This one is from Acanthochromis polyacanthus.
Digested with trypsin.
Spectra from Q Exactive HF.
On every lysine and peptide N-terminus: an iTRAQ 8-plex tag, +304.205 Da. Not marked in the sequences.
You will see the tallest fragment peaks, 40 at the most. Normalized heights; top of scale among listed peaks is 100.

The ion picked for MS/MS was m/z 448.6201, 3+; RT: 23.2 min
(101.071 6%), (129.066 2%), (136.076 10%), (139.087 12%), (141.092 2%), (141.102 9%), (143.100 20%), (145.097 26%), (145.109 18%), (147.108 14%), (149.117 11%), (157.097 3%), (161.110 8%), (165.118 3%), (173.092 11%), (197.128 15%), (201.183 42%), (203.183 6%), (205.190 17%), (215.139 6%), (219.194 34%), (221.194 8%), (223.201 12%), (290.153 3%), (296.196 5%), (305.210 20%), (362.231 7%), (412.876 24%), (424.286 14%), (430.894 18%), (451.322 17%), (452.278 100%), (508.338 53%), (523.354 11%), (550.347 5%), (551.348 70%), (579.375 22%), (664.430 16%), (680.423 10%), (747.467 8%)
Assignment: FVLTAGK
Chance of being right: 99%
Other candidates: -
Mods: only the fixed ones | Molecular formula: C49[13C]14H106N14[15N]2O15 | Explained intensity: 58% | Cleavages seen: 6 of 6 | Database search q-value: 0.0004 | Neutral mass: 1342.838 Da | Order taken from the database: none
What each peak is:
452.28	b1
551.35	b2
508.34	y2
145.10	int(TA-CO)
579.38	y3
305.21	cleaved tag
451.32	y1
664.43	b3
197.13	int(LT-H2O)
424.29	a1
523.35	a2
173.09	int(TA)
680.42	y4
747.47	b4-H2O
101.07	int(AG-CO)
215.14	int(LT)
129.07	int(AG)